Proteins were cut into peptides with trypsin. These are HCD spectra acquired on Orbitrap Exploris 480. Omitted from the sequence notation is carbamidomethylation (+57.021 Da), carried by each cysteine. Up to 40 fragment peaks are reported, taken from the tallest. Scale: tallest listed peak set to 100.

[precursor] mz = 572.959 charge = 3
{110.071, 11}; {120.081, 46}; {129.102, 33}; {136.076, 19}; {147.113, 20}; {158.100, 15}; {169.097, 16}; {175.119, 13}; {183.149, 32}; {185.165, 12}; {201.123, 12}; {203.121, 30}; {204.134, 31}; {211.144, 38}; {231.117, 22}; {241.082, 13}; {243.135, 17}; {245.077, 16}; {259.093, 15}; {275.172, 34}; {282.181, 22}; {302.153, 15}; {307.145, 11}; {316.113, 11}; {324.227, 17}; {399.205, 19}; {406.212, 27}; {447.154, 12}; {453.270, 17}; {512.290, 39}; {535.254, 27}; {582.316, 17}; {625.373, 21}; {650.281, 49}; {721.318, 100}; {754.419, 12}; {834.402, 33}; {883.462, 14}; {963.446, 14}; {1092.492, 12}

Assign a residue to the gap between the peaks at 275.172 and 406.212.
The gap amounts to 131.040; the matching residue is methionine (M) at residue mass 131.040.

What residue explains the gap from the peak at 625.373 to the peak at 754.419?
Delta = 129.046; match: glutamate (E) (residue mass 129.043).

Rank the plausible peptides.
MVAPIIEELADEMAGK
Probability correct: 0.99

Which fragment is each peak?
129.10 y1-H2O
147.11 y1
169.10 int. AP
183.15 int. PI-CO
203.12 a2
204.13 y2
211.14 int. PI
231.12 b2
241.08 int. EE-H2O
243.14 int. IE
245.08 int. DE
259.09 int. EE
275.17 y3
282.18 int. API
302.15 b3
316.11 int. ADE
324.23 int. PII
399.21 b4
406.21 y4
447.15 int. ADEM
453.27 int. PIIE
512.29 b5
535.25 y5
582.32 int. PIIEE
625.37 b6
650.28 y6
721.32 y7
754.42 b7
834.40 y8
883.46 b8
963.45 y9
1092.49 y10

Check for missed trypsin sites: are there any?
No.

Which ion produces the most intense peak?
m/z 721.318 corresponds to y7, i.e. the last 7 residues (ADEMAGK), charge 1+.